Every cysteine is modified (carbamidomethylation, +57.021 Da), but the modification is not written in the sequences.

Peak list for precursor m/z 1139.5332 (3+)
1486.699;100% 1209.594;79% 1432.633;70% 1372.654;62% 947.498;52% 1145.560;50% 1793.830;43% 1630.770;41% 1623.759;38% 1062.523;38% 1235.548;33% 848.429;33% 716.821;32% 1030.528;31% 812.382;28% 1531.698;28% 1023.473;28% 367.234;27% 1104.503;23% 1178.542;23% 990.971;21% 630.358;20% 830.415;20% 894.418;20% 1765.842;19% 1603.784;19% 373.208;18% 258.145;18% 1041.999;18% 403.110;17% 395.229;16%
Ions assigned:
| m/z | ion |
|---|---|
| 1486.699 | y13 |
| 1209.594 | y11 |
| 1432.633 | b13 |
| 1372.654 | y12 |
| 947.498 | y9 |
| 1145.560 | b10 |
| 1793.830 | b16 |
| 1630.770 | b15 |
| 1623.759 | y14 |
| 1062.523 | y10 |
| 1235.548 | b21^2+ |
| 848.429 | y8 |
| 716.821 | b13^2+ |
| 1030.528 | b9 |
| 812.382 | y14^2+ |
| 1531.698 | b14 |
| 1104.503 | b19^2+ |
| 630.358 | y6 |
| 830.415 | b7 |
| 1765.842 | a16 |
| 258.145 | internal-AVS |
| 403.110 | internal-DGDD |
Candidate sequences:
* RYPEVNASIDGDDVVYHNYFDVSMAVSTPR (confidence 0.90)
Modifications: none | Calculated monoisotopic mass: 3415.5779 Da | Precursor error: -0.0 ppm | Intensity explained: 82% | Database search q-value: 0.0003 | Protein match: Dihydrolipoyllysine-residue succinyltransferase component of 2-oxoglutarate dehydrogenase complex (sucB, P0AFG7) | Position in protein: 248-277 | Taxon: Escherichia coli | Measured neutral mass: 3415.578 Da

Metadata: The biological material was derived from Escherichia coli. The study develops and validates false-discovery-rate estimation for protein-protein interactions identified by crosslinking mass spectrometry in E. coli. In this dataset, complexes affinity-purified from E. coli K12 strains with endogenously SPA-tagged RpoB, NusG or YacL were crosslinked with the photoactivatable crosslinker sulfo-SDA. Crosslinked peptides were separated by size exclusion and acquired per fraction in duplicate injections to map the binding site of YacL on RNA polymerase. Sample details: run type: fraction series; strain: K12; material: affinity pull-down eluate from cell lysate; genotype: SPA-tagged yacL; treatment: anti-FLAG pull-down, bait YacL; extract: sulfo-SDA crosslinked tryptic peptides, peptide size exclusion fraction; fraction: SEC fraction 07. Protein digestion was performed with trypsin. MS/MS acquired on Orbitrap Fusion Lumos.